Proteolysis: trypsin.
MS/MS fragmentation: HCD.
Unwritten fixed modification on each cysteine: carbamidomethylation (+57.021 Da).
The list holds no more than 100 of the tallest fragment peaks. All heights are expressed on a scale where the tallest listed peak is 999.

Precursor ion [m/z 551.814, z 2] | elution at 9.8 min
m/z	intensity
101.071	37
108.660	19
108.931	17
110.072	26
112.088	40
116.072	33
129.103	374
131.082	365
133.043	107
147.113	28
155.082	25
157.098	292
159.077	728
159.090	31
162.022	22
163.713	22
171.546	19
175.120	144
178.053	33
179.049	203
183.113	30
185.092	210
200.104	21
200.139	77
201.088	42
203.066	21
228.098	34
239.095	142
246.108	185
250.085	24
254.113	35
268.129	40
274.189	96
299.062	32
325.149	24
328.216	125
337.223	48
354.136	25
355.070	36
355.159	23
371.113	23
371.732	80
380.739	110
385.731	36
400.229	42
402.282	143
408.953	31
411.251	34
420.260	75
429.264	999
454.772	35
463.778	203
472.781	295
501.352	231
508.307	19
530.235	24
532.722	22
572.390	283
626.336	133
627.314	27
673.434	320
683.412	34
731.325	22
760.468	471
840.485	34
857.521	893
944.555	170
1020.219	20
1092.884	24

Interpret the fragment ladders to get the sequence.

Charge 2+ and m/z 551.814 put the neutral mass of the precursor at 1101.613 Da.

y-ion series, C-terminus onward, starting at 19.018 (water plus a proton):
y1 175.120: +156.102 = R
y2 274.189: +99.069 = V
y3 402.282: +128.093 = K
y4 501.352: +99.070 = V
y5 572.390: +71.038 = A
y6 673.434: +101.044 = T
y7 760.468: +87.034 = S
y8 857.521: +97.053 = P
y9 944.555: +87.034 = S
Last y ion to MH+: 158.07 = a mass that would fit A + S, or G + T

With a proton (1.007) as the starting point, the b ladder from the N-terminus reads:
b2 159.077: +158.070 = a mass that would fit A + S, or G + T
b3 246.108: +87.031 = S

These singly charged ions give only part of the sequence: [gap 158.070]SPSTAVKVR.

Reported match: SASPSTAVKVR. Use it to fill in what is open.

158.070: SA, 158.069 by calculation
Total: 1101.614 Da calculated, 1101.613 Da from the precursor.

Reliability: 0.99
Peak identities: 175.12 y1 | 274.19 y2 | 402.28 y3 | 501.35 y4 | 572.39 y5 | 673.43 y6 | 337.22 y6^2 | 760.47 y7 | 380.74 y7^2 | 857.52 y8 | 429.26 y8^2 | 944.56 y9 | 472.78 y9^2 | 159.08 b2 | 246.11 b3 | 328.22 y6-18^2 | 371.73 y7-18^2 | 420.26 y8-18^2 | 463.78 y9-18^2 | 228.10 b3-18 | 325.15 b4-18 | 131.08 a2 | 157.10 internal-SP-28 | 185.09 internal-SP | 112.09 R-17 immonium